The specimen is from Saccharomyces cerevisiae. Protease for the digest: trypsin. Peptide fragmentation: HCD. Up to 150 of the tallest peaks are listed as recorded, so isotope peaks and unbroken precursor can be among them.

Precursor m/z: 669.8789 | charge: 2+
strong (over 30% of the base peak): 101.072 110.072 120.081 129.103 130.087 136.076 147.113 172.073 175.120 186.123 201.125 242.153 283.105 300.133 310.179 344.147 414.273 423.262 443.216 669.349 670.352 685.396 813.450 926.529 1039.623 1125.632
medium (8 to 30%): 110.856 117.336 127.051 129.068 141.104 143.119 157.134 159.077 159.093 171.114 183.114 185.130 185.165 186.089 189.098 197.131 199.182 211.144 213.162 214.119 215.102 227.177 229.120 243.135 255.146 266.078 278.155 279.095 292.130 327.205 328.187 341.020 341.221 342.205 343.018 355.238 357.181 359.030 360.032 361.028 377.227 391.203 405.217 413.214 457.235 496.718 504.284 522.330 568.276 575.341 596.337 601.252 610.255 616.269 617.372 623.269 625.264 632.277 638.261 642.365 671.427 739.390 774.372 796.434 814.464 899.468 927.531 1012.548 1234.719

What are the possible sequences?
NGQLIQYVLYK
Reliability: almost certain, 99%

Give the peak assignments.
imm. Q = 101.07 | y1-H2O = 129.10 | y1-NH3 = 130.09 | imm. Y = 136.08 | y1 = 147.11 | b2 = 172.07 | b3-NH3 = 283.11 | b3 = 300.13 | y2 = 310.18 | int(QLI) = 355.24 | int(IQY) = 405.22 | b4 = 413.21 | y3 = 423.26 | int(IQYV) = 504.28 | y4 = 522.33 | y5 = 685.40 | y6-NH3 = 796.43 | y6 = 813.45 | b8-NH3 = 899.47 | y7 = 926.53 | y7 iso1 = 927.53 | b9-NH3 = 1012.55 | y8 = 1039.62

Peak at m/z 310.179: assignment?
The peak at m/z 310.179 comes from y2, that is, the last 2 residues (YK), charge 1+.